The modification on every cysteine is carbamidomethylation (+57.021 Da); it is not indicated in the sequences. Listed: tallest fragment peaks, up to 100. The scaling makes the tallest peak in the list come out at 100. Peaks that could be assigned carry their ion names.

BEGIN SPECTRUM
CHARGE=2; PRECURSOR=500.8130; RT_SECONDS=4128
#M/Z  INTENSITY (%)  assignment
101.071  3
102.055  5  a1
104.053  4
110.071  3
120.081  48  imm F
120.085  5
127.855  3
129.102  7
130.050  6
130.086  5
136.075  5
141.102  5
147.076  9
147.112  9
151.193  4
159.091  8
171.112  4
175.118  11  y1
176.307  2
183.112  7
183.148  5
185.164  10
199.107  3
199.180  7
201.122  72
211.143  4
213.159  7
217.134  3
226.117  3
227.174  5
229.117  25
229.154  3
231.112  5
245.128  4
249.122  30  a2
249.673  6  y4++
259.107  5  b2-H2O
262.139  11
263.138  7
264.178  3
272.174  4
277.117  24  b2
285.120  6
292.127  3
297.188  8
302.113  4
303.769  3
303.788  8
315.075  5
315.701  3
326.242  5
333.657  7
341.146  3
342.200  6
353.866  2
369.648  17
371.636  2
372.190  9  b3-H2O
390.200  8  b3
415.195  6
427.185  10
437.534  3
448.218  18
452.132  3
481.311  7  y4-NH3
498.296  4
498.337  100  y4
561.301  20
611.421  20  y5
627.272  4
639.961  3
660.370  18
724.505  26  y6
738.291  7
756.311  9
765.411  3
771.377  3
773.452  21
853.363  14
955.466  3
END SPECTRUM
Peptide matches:
1. EFLIPLIR 0.95
Formula: C49H81N11O11; Calculated mass: 999.6117 Da; Share of listed intensity explained: 37%; Cleavages seen: 4 of 7; Observed mass: 999.611 Da; Cleavage: one end was not made by the enzyme

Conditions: Sample source (organism): Actinia fragacea. Sample conditions: extract: SDT buffer protein extract, trypsin digest. Protease used: trypsin. How were the spectra acquired? On Q Exactive HF, using HCD.